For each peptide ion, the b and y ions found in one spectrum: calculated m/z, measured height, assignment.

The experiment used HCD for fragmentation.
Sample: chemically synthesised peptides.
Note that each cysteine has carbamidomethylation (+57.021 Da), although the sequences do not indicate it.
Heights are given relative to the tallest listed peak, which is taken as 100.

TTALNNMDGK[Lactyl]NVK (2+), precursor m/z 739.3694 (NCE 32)
147.113; 71% = y1 / 203.103; 38% = b2 / 246.181; 24% = y2 / 274.140; 71% = b3 / 360.224; 29% = y3 /
387.224; 22% = b4 / 546.261; 4% = y9(2+) / 559.761; 2% = b10(2+) / 560.340; 22% = y4 / 602.803; 4% = y10(2+) /
617.362; 36% = y5 / 638.322; 2% = y11(2+) / 732.389; 100% = y6 / 863.429; 51% = y7 / 977.472; 74% = y8 /
1091.515; 69% = y9 / 1204.599; 44% = y10 / 1275.636; 11% = y11 / 1376.684; 2% = y12

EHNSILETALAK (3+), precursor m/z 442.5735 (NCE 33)
147.113; 100% = y1 / 218.150; 39% = y2 / 267.109; 30% = b2 / 331.234; 17% = y3 / 381.152; 31% = b3 /
402.271; 16% = y4 / 468.184; 47% = b4 / 503.319; 27% = y5 / 581.268; 32% = b5 / 632.361; 37% = y6 /
694.352; 9% = b6

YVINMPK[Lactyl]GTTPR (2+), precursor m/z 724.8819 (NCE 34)
175.119; 58% = y1 / 263.139; 47% = b2 / 272.172; 18% = y2 / 373.219; 5% = y3 / 414.732; 15% = y7(2+) /
488.252; 23% = b8(2+) / 490.266; 8% = b4 / 531.289; 10% = y5 / 538.776; 25% = b9(2+) / 621.307; 25% = b5 /
637.826; 19% = b11(2+) / 731.405; 7% = y6 / 828.457; 100% = y7 / 959.498; 18% = y8 / 1073.541; 49% = y9 /
1076.544; 8% = b9 / 1186.625; 37% = y10

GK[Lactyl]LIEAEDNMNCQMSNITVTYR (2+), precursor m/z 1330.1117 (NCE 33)
175.119; 28% = y1 / 258.145; 92% = b2 / 338.182; 19% = y2 / 371.229; 83% = b3 / 439.230; 73% = y3 /
484.313; 7% = b4 / 538.298; 20% = y4 / 613.356; 7% = b5 / 639.346; 100% = y5 / 684.393; 5% = b6 /
752.430; 13% = y6 / 866.473; 21% = y7 / 953.505; 39% = y8 / 1084.546; 36% = y9 / 1212.604; 23% = y10

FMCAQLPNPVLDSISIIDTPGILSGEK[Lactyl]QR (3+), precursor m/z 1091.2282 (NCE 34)
175.119; 38% = y1 / 689.358; 20% = y5 / 776.390; 41% = y6 / 889.474; 25% = y7 / 1156.632; 100% = y10 /
1257.680; 26% = y11 / 1372.707; 30% = y12 / 1485.791; 11% = y13

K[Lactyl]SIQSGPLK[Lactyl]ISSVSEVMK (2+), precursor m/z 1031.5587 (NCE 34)
147.113; 25% = y1 / 278.153; 32% = y2 / 288.155; 82% = b2 / 377.222; 24% = y3 / 401.239; 79% = b3 /
506.264; 11% = y4 / 529.298; 18% = b4 / 593.296; 51% = y5 / 616.330; 8% = b5 / 692.365; 18% = y6 /
695.387; 5% = y12(2+) / 779.397; 30% = y7 / 831.443; 4% = y15(2+) / 866.429; 100% = y8 / 883.488; 10% = b8 /
979.513; 96% = y9 / 1083.604; 7% = b9 / 1179.629; 42% = y10 / 1196.688; 4% = b10 / 1292.713; 8% = y11 /
1389.766; 58% = y12 / 1446.787; 78% = y13 / 1533.819; 72% = y14 / 1661.878; 15% = y15 / 1774.962; 6% = y16 /
1861.994; 5% = y17

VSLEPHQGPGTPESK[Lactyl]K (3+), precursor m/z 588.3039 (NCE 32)
147.113; 11% = y1 / 187.108; 33% = b2 / 300.192; 3% = b3 / 330.682; 27% = y5(2+) / 347.229; 8% = y2 /
396.206; 1% = b7(2+) / 429.234; 5% = b4 / 434.261; 16% = y3 / 473.243; 1% = b9(2+) / 486.753; 2% = y9(2+) /
550.783; 1% = y10(2+) / 552.278; 2% = b11(2+) / 563.304; 5% = y4 / 619.312; 18% = y11(2+) / 660.356; 42% = y5 /
663.346; 2% = b6 / 667.839; 100% = y12(2+) / 732.360; 5% = y13(2+) / 761.404; 1% = y6 / 788.902; 21% = y14(2+) /
791.405; 4% = b7 / 818.425; 3% = y7 / 832.418; 51% = y15(2+) / 848.426; 2% = b8 / 915.478; 13% = y8 /
972.500; 25% = y9 / 1002.500; 1% = b10 / 1100.558; 7% = y10 / 1103.548; 2% = b11 / 1237.617; 4% = y11 /
1334.670; 5% = y12

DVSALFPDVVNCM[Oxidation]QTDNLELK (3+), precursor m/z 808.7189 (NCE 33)
147.113; 63% = y1 / 215.103; 100% = b2 / 260.197; 66% = y2 / 302.135; 30% = b3 / 373.172; 67% = b4 /
389.239; 39% = y3 / 486.256; 42% = b5 / 502.324; 11% = y4 / 616.366; 34% = y5 / 633.324; 16% = b6 /
731.393; 29% = y6 / 832.441; 52% = y7 / 944.472; 16% = b9 / 960.500; 26% = y8 / 1043.541; 23% = b10 /
1107.535; 22% = y9

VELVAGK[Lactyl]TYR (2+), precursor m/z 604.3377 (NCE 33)
175.119; 46% = y1 / 229.118; 73% = b2 / 338.182; 14% = y2 / 342.202; 30% = b3 / 439.230; 7% = y3 /
441.271; 2% = b4 / 639.346; 6% = y4 / 696.367; 39% = y5 / 767.405; 100% = y6 / 866.473; 48% = y7 /
979.557; 54% = y8 / 1108.600; 8% = y9

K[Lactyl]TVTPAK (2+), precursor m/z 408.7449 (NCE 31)
147.113; 100% = y1 / 218.150; 9% = y2 / 251.647; 1% = b4(2+) / 302.171; 26% = b2 / 308.687; 1% = y6(2+) /
315.203; 74% = y3 / 401.239; 9% = b3 / 416.250; 26% = y4 / 502.287; 16% = b4 / 515.319; 46% = y5 /
616.366; 47% = y6

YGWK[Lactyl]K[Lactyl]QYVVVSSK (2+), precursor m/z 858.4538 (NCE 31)
147.113; 55% = y1 / 221.092; 13% = b2 / 234.145; 25% = y2 / 321.177; 100% = y3 / 407.171; 11% = b3 /
420.245; 33% = y4 / 519.314; 43% = y5 / 555.314; 2% = y9(2+) / 607.287; 33% = b4 / 618.382; 15% = y6 /
655.372; 16% = y10(2+) / 698.369; 5% = b10(2+) / 776.922; 1% = y12(2+) / 781.445; 40% = y7 / 807.404; 10% = b5 /
909.504; 24% = y8 / 935.462; 2% = b6 / 1109.620; 48% = y9 / 1197.594; 8% = b8 / 1309.736; 26% = y10

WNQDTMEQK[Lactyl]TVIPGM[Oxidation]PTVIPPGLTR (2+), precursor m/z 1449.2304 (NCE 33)
175.119; 11% = y1 / 543.325; 7% = y5 / 640.378; 100% = y6 / 753.462; 8% = y7 / 1050.631; 15% = y10 /
1351.740; 40% = y13 / 1464.824; 8% = y14

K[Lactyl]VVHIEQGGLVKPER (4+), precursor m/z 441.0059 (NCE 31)
175.119; 49% = y1 / 201.111; 28% = y3(2+) / 265.158; 11% = y4(2+) / 268.663; 8% = b4(2+) / 300.192; 12% = b2 /
304.162; 2% = y2 / 314.692; 4% = y5(2+) / 321.847; 1% = b8(3+) / 325.205; 3% = b5(2+) / 371.235; 2% = y6(2+) /
389.727; 5% = b6(2+) / 399.745; 4% = y7(2+) / 401.214; 100% = y3 / 409.235; 8% = y11(3+) / 428.256; 13% = y8(2+) /
453.756; 1% = b7(2+) / 454.921; 35% = y12(3+) / 482.267; 20% = b8(2+) / 487.944; 20% = y13(3+) / 492.285; 17% = y9(2+) /
510.777; 7% = b9(2+) / 520.967; 11% = y14(3+) / 529.309; 35% = y4 / 529.635; 1% = b14(3+) / 536.319; 32% = b4 /
556.807; 19% = y10(2+) / 613.349; 25% = y11(2+) / 628.378; 16% = y5 / 649.403; 8% = b5 / 681.878; 8% = y12(2+) /
731.412; 1% = y13(2+) / 741.462; 1% = y6 / 778.446; 4% = b6 / 798.483; 2% = y7 / 855.505; 13% = y8 /
906.504; 2% = b7 / 963.526; 1% = b8 / 1020.547; 32% = b9 / 1112.606; 3% = y10 / 1133.631; 7% = b10

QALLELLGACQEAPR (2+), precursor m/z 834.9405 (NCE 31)
175.119; 33% = y1 / 200.103; 14% = b2 / 272.172; 13% = y2 / 313.187; 29% = b3 / 343.209; 33% = y3 /
426.271; 5% = b4 / 501.245; 1% = y9(2+) / 555.314; 25% = b5 / 668.398; 4% = b6 / 831.378; 8% = y7 /
888.399; 100% = y8 / 1001.483; 47% = y9 / 1069.571; 11% = b10 / 1114.567; 28% = y10 / 1243.610; 30% = y11 /
1469.778; 4% = y13 / 1540.815; 8% = y14